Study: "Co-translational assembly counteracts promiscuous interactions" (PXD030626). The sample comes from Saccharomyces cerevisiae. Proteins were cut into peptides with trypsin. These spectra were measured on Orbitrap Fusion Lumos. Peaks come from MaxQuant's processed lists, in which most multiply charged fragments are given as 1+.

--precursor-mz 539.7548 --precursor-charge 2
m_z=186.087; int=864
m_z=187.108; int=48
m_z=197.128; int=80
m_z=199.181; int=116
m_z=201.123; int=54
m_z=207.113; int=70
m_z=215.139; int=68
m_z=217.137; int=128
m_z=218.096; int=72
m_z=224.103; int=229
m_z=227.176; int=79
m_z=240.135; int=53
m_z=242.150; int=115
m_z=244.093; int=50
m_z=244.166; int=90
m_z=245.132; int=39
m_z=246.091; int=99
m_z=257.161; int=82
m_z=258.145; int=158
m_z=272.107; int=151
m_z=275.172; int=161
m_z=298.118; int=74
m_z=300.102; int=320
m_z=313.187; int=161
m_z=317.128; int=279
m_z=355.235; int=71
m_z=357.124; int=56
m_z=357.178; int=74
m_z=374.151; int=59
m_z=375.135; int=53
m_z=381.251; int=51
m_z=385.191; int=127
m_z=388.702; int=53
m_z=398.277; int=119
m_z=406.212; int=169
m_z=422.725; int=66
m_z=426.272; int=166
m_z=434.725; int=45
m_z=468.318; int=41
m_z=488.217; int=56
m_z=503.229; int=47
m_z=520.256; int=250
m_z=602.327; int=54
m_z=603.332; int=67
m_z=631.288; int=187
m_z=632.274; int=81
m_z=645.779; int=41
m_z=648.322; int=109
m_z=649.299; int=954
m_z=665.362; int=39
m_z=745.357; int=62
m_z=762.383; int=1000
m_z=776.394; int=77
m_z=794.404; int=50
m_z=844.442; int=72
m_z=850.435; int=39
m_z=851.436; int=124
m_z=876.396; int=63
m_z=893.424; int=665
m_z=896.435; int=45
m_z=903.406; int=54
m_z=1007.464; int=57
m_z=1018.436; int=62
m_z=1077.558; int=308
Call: ANMLENMQK 99%
Monoisotopic mass: 1077.4947 Da | Error: +0.3 ppm | Bond coverage: 7 of 8 | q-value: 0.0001 | Protein's organism: Saccharomyces cerevisiae | Observed mass: 1077.495 Da | Residues whose order the peaks leave open: Q8-K9
What each peak is: 186.087 [b2] | 217.137 [int ML-CO] | 218.096 [int NM-CO] | 244.093 [int EN] | 245.132 [int ML] | 246.091 [int NM] | 257.161 [y2-H2O] | 258.145 [y2-NH3] | 275.172 [y2] | 300.102 [b3-NH3] | 317.128 [b3] | 357.124 [int ENM-H2O] | 357.178 [int LEN] | 374.151 [int NMQ] | 375.135 [int ENM] | 406.212 [y3] | 488.217 [int NMLE] | 503.229 [y4-NH3] | 520.256 [y4] | 631.288 [y5-H2O] | 632.274 [y5-NH3] | 649.299 [y5] | 745.357 [y6-NH3] | 762.383 [y6] | 876.396 [y7-NH3] | 893.424 [y7] | 1007.464 [y8]